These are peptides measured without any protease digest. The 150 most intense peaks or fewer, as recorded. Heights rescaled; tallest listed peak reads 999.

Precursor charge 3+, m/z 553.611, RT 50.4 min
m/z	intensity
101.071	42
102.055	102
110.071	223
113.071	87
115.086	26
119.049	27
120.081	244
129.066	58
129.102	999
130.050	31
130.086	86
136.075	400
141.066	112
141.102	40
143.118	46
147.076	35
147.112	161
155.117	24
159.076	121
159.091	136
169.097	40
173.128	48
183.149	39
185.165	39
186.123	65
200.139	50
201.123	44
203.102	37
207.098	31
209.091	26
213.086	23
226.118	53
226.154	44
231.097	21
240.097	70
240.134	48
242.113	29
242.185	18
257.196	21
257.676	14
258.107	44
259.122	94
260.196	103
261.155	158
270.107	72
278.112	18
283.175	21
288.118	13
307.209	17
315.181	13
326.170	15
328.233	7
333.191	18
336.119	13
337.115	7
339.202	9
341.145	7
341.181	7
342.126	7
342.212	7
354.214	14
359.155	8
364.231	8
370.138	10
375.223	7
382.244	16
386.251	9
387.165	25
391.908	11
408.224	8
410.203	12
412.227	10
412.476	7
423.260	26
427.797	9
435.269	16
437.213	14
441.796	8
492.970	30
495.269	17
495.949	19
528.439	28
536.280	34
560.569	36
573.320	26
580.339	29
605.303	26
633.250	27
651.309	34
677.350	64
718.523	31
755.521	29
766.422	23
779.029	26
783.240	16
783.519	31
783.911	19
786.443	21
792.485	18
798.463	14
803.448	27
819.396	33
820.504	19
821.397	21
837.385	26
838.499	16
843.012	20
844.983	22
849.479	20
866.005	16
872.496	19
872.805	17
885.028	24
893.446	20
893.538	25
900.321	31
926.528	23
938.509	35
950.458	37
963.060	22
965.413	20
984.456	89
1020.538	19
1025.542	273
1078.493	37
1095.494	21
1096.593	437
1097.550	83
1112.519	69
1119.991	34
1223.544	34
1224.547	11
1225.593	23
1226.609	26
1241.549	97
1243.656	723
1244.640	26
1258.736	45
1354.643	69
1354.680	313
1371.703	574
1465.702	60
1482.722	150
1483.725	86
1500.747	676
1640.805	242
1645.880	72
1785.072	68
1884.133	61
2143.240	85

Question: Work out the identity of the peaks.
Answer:
147.112 → y1
260.196 → y2
423.260 → y3
938.509 → y7
1025.542 → y8
1243.656 → y10
1371.703 → y11
1500.747 → y12
159.076 → b2
288.118 → b3
129.102 → y1-H2O
130.086 → y1-NH3
242.185 → y2-H2O
1226.609 → y10-NH3
1354.680 → y11-NH3
677.350 → y11-H2O^2+
141.066 → b2-H2O
270.107 → b3-H2O
203.102 → internal-TE-CO
213.086 → internal-TE-H2O
231.097 → internal-TE
240.097 → internal-EQ-H2O
258.107 → internal-EQ
341.145 → internal-TEQ-H2O
359.155 → internal-TEQ
101.071 → imm. Q
102.055 → imm. E
120.081 → imm. F
136.075 → imm. Y

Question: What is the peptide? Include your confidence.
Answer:
1) GTEQFASMRDLYIK: secure

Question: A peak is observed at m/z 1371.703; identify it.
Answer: The identity of the m/z 1371.703 peak is y11: the last 11 residues (QFASMRDLYIK), charge 1+.

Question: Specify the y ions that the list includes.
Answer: y1, y2, y3, y7, y8, y10, y11 and y12.

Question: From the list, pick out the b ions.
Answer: b2 and b3.